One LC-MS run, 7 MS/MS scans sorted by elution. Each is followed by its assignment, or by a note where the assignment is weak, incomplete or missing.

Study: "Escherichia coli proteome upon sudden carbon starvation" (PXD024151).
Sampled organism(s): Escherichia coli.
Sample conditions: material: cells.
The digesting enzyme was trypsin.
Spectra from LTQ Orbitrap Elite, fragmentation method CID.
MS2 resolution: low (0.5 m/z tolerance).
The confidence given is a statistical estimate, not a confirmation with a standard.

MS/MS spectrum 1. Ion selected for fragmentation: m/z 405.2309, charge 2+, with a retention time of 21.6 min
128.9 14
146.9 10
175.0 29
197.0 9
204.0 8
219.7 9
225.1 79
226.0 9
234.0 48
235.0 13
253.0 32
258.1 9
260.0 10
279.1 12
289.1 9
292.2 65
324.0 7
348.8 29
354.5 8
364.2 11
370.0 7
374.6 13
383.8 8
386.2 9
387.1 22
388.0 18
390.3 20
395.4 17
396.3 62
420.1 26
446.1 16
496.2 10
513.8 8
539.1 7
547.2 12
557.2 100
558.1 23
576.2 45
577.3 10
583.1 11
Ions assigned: y1 +K (146.9); y2 +S (234.0); y4 +VG (390.3); b2 +YQ (292.2); b3 +K (420.1); b5 +VG (576.2); y1-H2O (128.9); prec-H2O(2+) (396.3); b5 13C (577.3)
Proposed sequence: YQKVGSK
Certainty: 60%
Alternative assignments: none close

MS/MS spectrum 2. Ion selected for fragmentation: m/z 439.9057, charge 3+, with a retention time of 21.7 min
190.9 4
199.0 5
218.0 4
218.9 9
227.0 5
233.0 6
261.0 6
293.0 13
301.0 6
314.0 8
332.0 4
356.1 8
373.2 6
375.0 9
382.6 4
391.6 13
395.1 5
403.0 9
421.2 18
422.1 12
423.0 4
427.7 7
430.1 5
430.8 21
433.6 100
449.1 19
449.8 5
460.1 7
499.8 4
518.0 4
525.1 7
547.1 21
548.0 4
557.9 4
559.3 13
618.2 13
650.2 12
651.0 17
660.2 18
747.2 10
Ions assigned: nothing assigned
Proposed sequence: none found

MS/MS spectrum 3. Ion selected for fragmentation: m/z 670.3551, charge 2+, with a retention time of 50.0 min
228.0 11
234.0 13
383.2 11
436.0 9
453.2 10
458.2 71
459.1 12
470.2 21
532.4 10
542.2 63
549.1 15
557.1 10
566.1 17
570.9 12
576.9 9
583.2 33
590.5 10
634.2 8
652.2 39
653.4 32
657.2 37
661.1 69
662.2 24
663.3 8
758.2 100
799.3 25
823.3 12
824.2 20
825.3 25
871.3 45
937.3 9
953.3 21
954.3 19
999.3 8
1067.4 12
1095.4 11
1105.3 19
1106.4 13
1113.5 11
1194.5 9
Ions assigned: nothing assigned
Proposed sequence: no peptide assigned

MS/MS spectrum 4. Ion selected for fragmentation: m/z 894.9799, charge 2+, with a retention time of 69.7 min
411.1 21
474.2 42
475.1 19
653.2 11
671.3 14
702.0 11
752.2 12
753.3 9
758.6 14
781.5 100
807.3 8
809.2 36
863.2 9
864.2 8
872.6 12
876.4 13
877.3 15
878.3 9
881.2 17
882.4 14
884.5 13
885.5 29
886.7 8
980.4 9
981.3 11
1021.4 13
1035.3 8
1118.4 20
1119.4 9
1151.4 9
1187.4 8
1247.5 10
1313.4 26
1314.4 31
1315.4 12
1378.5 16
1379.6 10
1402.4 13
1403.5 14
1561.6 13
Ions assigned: nothing assigned
Proposed sequence: unknown

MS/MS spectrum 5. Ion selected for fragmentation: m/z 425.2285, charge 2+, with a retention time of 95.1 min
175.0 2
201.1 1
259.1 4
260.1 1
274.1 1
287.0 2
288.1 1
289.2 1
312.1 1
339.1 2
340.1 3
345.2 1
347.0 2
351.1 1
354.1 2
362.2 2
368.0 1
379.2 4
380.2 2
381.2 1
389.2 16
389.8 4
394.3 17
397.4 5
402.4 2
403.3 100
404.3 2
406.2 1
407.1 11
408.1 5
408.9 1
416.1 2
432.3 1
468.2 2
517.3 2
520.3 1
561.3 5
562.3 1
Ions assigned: nothing assigned
Proposed sequence: M[+15.9949]TLEAIR
Certainty: 25%
Alternative assignments: FSPETLR (15%); MELSTIR (10%)
The evidence is split between these peptides.

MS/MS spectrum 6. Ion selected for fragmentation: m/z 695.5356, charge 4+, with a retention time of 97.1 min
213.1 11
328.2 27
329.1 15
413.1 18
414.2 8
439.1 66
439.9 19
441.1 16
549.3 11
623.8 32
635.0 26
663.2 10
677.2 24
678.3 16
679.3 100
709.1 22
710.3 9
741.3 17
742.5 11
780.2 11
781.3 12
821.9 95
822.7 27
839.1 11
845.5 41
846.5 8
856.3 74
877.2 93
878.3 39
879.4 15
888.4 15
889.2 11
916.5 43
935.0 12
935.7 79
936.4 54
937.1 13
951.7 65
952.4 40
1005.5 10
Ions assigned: nothing assigned
Proposed sequence: unidentified

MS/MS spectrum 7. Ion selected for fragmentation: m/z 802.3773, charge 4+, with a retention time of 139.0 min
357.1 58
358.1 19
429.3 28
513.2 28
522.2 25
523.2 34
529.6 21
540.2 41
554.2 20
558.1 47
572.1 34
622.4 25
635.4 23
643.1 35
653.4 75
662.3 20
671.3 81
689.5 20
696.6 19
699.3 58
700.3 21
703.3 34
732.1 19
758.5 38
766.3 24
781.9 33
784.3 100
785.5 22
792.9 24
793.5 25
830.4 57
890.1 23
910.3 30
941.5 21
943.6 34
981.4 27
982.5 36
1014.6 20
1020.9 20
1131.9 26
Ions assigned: nothing assigned
Proposed sequence: unassigned